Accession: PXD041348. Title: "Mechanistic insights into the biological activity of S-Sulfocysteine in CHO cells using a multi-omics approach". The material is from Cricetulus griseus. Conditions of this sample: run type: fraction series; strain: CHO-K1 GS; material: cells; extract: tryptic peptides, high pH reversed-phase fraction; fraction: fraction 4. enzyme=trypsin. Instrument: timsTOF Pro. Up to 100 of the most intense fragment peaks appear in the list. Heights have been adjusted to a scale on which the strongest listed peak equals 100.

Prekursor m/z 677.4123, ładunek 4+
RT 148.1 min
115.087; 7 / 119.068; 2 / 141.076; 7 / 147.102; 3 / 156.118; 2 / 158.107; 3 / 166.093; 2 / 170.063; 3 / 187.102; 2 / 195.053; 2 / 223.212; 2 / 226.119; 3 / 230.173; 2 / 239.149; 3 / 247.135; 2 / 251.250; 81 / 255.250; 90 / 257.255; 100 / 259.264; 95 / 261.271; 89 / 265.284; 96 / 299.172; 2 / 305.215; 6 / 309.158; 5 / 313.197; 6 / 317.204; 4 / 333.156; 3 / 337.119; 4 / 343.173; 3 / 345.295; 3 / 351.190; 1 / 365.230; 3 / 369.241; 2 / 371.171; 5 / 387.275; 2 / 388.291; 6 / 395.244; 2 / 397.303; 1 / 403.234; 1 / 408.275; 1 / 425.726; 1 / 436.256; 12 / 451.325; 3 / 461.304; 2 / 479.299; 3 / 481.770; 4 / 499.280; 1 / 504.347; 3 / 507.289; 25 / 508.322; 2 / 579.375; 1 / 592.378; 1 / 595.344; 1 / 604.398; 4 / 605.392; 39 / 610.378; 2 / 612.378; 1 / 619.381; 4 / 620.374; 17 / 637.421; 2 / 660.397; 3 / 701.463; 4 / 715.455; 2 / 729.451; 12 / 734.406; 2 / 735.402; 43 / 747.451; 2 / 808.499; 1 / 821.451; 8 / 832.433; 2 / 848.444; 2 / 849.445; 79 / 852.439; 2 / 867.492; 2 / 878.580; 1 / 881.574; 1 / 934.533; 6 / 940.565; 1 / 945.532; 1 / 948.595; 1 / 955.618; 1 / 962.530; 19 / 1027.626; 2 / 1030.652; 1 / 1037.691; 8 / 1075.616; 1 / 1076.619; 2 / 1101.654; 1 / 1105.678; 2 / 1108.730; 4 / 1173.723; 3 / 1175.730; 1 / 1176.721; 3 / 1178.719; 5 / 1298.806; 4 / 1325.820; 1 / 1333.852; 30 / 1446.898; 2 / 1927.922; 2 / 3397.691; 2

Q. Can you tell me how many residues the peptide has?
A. 17 residues in total.

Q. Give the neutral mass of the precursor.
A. M = (m/z − 1.00728) × 4 = 2705.620 Da.

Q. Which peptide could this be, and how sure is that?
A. (+304.21)-MALDNLLANLPQAK(+304.21)PGK(+304.21) (confidence 99%)

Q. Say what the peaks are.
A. 299.172 [int(LAN)], 305.215 [tag ion], 436.256 [b1+], 451.325 [y1+], 479.299 [a2+], 507.289 [b2+], 592.378 [a3+], 605.392 [y3+], 610.378 [y6-NH3++], 620.374 [b3+], 715.455 [y8-NH3++], 735.402 [b4+], 821.451 [a5+], 832.433 [b5-NH3+], 849.445 [b5+], 934.533 [a6+], 962.530 [b6+], 1037.691 [y4+], 1075.616 [b7+], 1108.730 [y5+], 1333.852 [y7+]

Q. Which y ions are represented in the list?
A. y1, y3, y4, y5 and y7.

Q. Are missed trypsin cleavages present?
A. No.

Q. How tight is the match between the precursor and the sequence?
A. Expected m/z 677.4094; deviation +4.3 ppm.